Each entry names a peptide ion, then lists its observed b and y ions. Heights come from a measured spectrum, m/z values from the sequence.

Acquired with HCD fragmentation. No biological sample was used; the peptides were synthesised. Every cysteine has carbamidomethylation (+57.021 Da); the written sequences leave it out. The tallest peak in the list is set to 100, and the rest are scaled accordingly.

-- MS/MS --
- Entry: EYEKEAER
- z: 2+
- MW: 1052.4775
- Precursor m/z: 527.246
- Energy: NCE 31
mass=175.119;height=28 (y1)
mass=293.113;height=21 (b2)
mass=304.162;height=8 (y2)
mass=316.672;height=23 (y5(2+))
mass=375.199;height=54 (y3)
mass=381.193;height=26 (y6(2+))
mass=462.725;height=46 (y7(2+))
mass=504.241;height=100 (y4)
mass=632.336;height=82 (y5)
mass=761.379;height=85 (y6)
mass=924.442;height=5 (y7)

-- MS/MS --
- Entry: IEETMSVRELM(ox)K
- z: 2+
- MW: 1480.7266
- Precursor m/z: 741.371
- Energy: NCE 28
mass=147.113;height=52 (y1)
mass=243.134;height=100 (b2)
mass=294.148;height=40 (y2)
mass=372.177;height=33 (b3)
mass=407.232;height=12 (y3)
mass=473.224;height=12 (b4)
mass=555.786;height=28 (y9(2+))
mass=620.307;height=75 (y10(2+))
mass=668.318;height=10 (b11(2+))
mass=684.828;height=84 (y11(2+))
mass=791.444;height=13 (y6)
mass=878.476;height=64 (y7)
mass=1009.517;height=37 (y8)
mass=1075.509;height=35 (b9)
mass=1110.565;height=44 (y9)
mass=1188.593;height=48 (b10)
mass=1239.607;height=72 (y10)

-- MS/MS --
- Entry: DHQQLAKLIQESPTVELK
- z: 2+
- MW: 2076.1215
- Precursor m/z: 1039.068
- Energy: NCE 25
mass=622.294;height=14 (b5)
mass=686.408;height=14 (y6)
mass=693.331;height=14 (b6)
mass=773.440;height=29 (y7)
mass=909.473;height=43 (b16(2+))
mass=913.025;height=14 (y16(2+))
mass=966.015;height=29 (b17(2+))
mass=981.555;height=100 (y17(2+))
mass=1030.542;height=100 (y9)
mass=1047.595;height=29 (b9)
mass=1143.626;height=14 (y10)

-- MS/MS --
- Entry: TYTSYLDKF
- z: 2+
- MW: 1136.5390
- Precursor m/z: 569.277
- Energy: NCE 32
mass=166.086;height=27 (y1)
mass=265.118;height=64 (b2)
mass=294.181;height=43 (y2)
mass=366.166;height=10 (b3)
mass=409.208;height=36 (y3)
mass=453.198;height=2 (b4)
mass=486.737;height=2 (b8(2+))
mass=522.292;height=26 (y4)
mass=685.356;height=24 (y5)
mass=772.388;height=36 (y6)
mass=873.435;height=100 (y7)
mass=1036.499;height=7 (y8)

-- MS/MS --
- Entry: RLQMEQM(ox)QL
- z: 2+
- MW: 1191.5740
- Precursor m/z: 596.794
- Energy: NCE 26
mass=132.102;height=3 (y1)
mass=260.160;height=22 (y2)
mass=270.192;height=10 (b2)
mass=329.671;height=3 (b5(2+))
mass=393.700;height=15 (b6(2+))
mass=398.251;height=38 (b3)
mass=407.196;height=18 (y3)
mass=467.218;height=65 (b7(2+))
mass=529.292;height=33 (b4)
mass=531.247;height=15 (b8(2+))
mass=535.254;height=7 (y4)
mass=658.334;height=57 (b5)
mass=786.393;height=100 (b6)
mass=795.338;height=4 (y6)
mass=933.428;height=85 (b7)
mass=1061.487;height=19 (b8)

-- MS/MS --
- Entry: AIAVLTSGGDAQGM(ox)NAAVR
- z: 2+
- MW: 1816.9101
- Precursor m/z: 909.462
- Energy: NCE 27
mass=175.119;height=19 (y1)
mass=185.128;height=19 (b2)
mass=256.166;height=80 (b3)
mass=274.187;height=12 (y2)
mass=345.224;height=18 (y3)
mass=355.234;height=93 (b4)
mass=416.262;height=7 (y4)
mass=468.318;height=29 (b5)
mass=530.305;height=12 (y5)
mass=569.366;height=17 (b6)
mass=581.767;height=3 (y12(2+))
mass=625.283;height=6 (y13(2+))
mass=656.398;height=5 (b7)
mass=675.807;height=15 (y14(2+))
mass=677.340;height=5 (y6)
mass=713.419;height=2 (b8)
mass=732.349;height=18 (y15(2+))
mass=734.361;height=44 (y7)
mass=770.441;height=3 (b9)
mass=781.883;height=10 (y16(2+))
mass=817.402;height=7 (y17(2+))
mass=862.420;height=24 (y8)
mass=885.468;height=6 (b10)
mass=933.457;height=28 (y9)
mass=956.505;height=6 (b11)
mass=1048.484;height=18 (y10)
mass=1084.563;height=5 (b12)
mass=1105.505;height=38 (y11)
mass=1141.585;height=2 (b13)
mass=1162.527;height=77 (y12)
mass=1249.559;height=81 (y13)
mass=1350.607;height=100 (y14)
mass=1402.663;height=2 (b15)
mass=1463.691;height=51 (y15)
mass=1473.700;height=3 (b16)
mass=1544.737;height=2 (b17)
mass=1562.759;height=3 (y16)
mass=1633.796;height=3 (y17)
mass=1643.806;height=2 (b18)

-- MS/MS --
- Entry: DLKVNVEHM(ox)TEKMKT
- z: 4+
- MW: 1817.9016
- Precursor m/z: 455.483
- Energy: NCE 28
mass=120.066;height=24 (y1)
mass=229.118;height=15 (b2)
mass=248.160;height=10 (y2)
mass=254.152;height=3 (y4(2+))
mass=285.666;height=5 (b5(2+))
mass=335.200;height=1 (b6(2+))
mass=341.165;height=10 (y8(3+))
mass=357.213;height=4 (b3)
mass=379.201;height=5 (y3)
mass=384.179;height=4 (y9(3+))
mass=399.721;height=2 (b7(2+))
mass=417.202;height=8 (y10(3+))
mass=438.212;height=1 (b11(3+))
mass=442.714;height=11 (y7(2+))
mass=456.282;height=8 (b4)
mass=468.251;height=4 (b8(2+))
mass=488.239;height=21 (y12(3+))
mass=511.244;height=72 (y8(2+))
mass=530.937;height=100 (y13(3+))
mass=541.769;height=1 (b9(2+))
mass=567.288;height=21 (b14(3+))
mass=568.632;height=14 (y14(3+))
mass=570.325;height=42 (b5)
mass=575.765;height=30 (y9(2+))
mass=592.292;height=3 (b10(2+))
mass=625.299;height=10 (y10(2+))
mass=636.339;height=3 (y5)
mass=656.814;height=1 (b11(2+))
mass=669.393;height=13 (b6)
mass=682.321;height=15 (y11(2+))
mass=720.861;height=2 (b12(2+))
mass=731.855;height=9 (y12(2+))
mass=737.386;height=7 (y6)
mass=795.903;height=1 (y13(2+))
mass=798.436;height=2 (b7)
mass=884.422;height=3 (y7)